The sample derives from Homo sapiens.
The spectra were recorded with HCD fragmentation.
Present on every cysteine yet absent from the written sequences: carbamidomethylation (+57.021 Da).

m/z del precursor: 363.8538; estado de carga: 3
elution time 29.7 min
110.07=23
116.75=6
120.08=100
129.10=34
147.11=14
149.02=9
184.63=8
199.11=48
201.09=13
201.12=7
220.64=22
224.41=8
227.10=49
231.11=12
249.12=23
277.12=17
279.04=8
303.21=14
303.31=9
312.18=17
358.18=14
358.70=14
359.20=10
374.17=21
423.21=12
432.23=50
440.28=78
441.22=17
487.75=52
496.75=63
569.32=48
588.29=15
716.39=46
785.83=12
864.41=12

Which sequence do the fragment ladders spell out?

For the precursor at m/z 363.8538 in charge state 3+, the neutral mass is 1088.540 Da.

y ladder from the C-terminus, baseline water + proton = 19.018:
y1 147.11: +128.09 = K
y2 303.21: +156.10 = R
y3 440.28: +137.07 = H
y4 569.32: +129.04 = E
y5 716.39: +147.07 = F
Between the last y ion and the whole peptide (MH+): 373.16 = an unresolved gap

For the b series, read from the N-terminus and start from a proton (1.007):
b2 227.10: +226.09 = a gap (could be E + P, in either order)
b3 374.17: +147.07 = F

Partial sequence: {226.09}FFEHRK.

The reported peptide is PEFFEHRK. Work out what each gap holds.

226.09 = PE (calculated 226.095)
Its calculated mass is 1088.540 Da, and the precursor gives 1088.540.

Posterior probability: 0.99
Peak assignments: [(110.07, "imm H"), (120.08, "imm F"), (129.10, "y1-H2O"), (147.11, "y1"), (199.11, "a2"), (220.64, "y3^2+"), (227.10, "b2"), (249.12, "int. EF-CO"), (277.12, "int. EF"), (303.21, "y2"), (358.18, "p-NH3^3+"), (358.70, "y5^2+"), (374.17, "b3"), (432.23, "y6^2+"), (440.28, "y3"), (487.75, "y7-H2O^2+"), (496.75, "y7^2+"), (569.32, "y4"), (716.39, "y5")]